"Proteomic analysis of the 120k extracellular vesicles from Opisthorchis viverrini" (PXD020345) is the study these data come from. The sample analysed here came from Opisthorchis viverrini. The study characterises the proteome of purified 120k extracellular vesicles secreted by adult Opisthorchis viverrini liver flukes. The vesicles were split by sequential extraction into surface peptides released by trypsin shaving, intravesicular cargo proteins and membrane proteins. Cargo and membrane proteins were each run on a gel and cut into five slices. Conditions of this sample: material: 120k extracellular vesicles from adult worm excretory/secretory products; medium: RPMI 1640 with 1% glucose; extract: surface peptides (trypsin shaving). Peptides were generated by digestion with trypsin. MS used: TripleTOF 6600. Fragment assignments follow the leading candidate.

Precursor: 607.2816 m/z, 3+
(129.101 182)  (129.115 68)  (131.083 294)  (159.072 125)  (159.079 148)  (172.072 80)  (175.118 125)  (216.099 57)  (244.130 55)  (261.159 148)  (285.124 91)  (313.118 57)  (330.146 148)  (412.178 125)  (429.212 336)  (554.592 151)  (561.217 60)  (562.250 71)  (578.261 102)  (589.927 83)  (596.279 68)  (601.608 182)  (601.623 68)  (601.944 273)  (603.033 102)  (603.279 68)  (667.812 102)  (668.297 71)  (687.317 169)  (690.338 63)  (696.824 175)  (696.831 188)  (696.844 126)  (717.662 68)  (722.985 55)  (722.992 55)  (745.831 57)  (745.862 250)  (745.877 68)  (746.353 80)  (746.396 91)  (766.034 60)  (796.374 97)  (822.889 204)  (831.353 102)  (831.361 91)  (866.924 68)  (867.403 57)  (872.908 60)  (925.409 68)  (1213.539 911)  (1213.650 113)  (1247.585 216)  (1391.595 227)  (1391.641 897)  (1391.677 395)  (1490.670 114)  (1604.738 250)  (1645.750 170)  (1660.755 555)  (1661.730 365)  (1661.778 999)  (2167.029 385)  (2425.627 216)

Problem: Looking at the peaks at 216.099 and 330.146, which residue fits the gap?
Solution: A gap of 114.047 fits asparagine (N), residue mass 114.043.

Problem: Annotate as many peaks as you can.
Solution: 1661.778: y15; 1391.641: y12; 429.212: b5; 131.083: a2; 601.944: parent-NH3^3+i; 1604.738: y14; 745.862: y13^2; 1247.585: y10; 822.889: y15-NH3^2; 601.608: parent-NH3^3; 1645.750: b16; 687.317: y12-H2O^2; 159.079: b2; 330.146: b4; 175.118: y1; 412.178: b5-NH3; 1490.670: y13; 667.812: y11^2; 796.374: y6; 172.072: GN internal; 925.409: y7; 129.115: Imm-R; 866.924: y16^2; 216.099: b3; 313.118: b4-NH3; 244.130: VGS internal

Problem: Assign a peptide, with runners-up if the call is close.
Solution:
- SAGNVGSGHKENQYTDR, probability 99%

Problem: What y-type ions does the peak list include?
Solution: y1, y6, y7, y10, y11, y12, y13, y14, y15 and y16.